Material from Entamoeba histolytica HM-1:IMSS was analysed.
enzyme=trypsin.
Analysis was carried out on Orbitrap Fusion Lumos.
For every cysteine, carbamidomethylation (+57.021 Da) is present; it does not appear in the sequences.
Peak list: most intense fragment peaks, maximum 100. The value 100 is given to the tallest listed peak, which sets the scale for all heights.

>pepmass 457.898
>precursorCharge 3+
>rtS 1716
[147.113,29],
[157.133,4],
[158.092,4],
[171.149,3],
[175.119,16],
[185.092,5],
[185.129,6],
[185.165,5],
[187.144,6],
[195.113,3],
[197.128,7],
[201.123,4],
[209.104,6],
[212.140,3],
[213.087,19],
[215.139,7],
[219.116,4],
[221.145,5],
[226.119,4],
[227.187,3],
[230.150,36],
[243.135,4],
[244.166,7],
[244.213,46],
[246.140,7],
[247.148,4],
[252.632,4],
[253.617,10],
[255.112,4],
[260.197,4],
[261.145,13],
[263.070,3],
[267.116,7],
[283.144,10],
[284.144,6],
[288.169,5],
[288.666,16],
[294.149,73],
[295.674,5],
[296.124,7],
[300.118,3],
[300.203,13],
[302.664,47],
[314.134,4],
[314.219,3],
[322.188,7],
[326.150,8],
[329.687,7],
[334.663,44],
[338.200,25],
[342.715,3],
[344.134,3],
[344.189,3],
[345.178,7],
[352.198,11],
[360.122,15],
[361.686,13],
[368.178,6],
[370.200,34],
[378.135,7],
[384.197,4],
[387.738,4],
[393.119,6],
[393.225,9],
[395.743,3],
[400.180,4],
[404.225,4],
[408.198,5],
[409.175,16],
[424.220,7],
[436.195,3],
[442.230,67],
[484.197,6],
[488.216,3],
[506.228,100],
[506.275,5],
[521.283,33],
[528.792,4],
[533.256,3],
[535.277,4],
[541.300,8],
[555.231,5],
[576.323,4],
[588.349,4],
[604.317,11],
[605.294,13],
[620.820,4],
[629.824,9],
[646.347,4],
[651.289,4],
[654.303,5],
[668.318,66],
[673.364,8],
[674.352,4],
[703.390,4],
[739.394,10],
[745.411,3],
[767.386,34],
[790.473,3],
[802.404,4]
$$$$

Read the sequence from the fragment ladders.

The uncharged mass of the precursor at m/z 457.898 (3+) is 1370.672 Da.

y series, read from the C-terminus, beginning at water plus a proton (19.018):
y1 147.113: +128.095 = K
y2 294.149: +147.036 = M(+15.99)
y3 409.175: +115.026 = D
y4 506.228: +97.053 = P
y5 605.294: +99.066 = V
Last y ion to MH+: 766.39 = a stretch of undetermined residues

In the b series, reading runs from the N-terminus and begins at a proton (1.007):
b2 185.129: +184.122 = a mass that would fit A + L/I
b3 322.188: +137.059 = H
b4 393.225: +71.037 = A
b5 521.283: +128.058 = Q
b6 668.318: +147.035 = M(+15.99)
b7 767.386: +99.068 = V

Partial sequence: [184.122]HAQM(+15.99)VVPDM(+15.99)K.

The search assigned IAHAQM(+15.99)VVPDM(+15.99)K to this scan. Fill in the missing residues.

Gap 184.122 -> IA (184.121)
Whole peptide: calculated 1370.669 Da, measured 1370.672.

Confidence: firm, 99%
Peak labels:
| m/z | ion |
|---|---|
| 147.113 | y1 |
| 157.133 | a2 |
| 185.092 | internal PD-CO |
| 185.129 | b2 |
| 197.128 | internal VP |
| 209.104 | internal AH |
| 213.087 | internal PD |
| 230.150 | y2-CH4SO |
| 252.632 | b5-NH3^2 |
| 253.617 | y4^2 |
| 261.145 | b5^2 |
| 263.070 | internal DM(+15.99) |
| 294.149 | y2 |
| 322.188 | b3 |
| 326.150 | b6-NH3^2 |
| 334.663 | b6^2 |
| 345.178 | y3-CH4SO |
| 360.122 | internal PDM(+15.99) |
| 384.197 | b7^2 |
| 393.225 | b4 |
| 408.198 | internal AHAQ |
| 409.175 | y3 |
| 442.230 | y4-CH4SO |
| 484.197 | internal HAQM(+15.99) |
| 488.216 | y4-H2O |
| 506.228 | y4 |
| 521.283 | b5 |
| 541.300 | y5-CH4SO |
| 604.317 | b6-CH4SO |
| 605.294 | y5 |
| 651.289 | b6-NH3 |
| 668.318 | b6 |
| 703.390 | b7-CH4SO |
| 739.394 | a7 |
| 767.386 | b7 |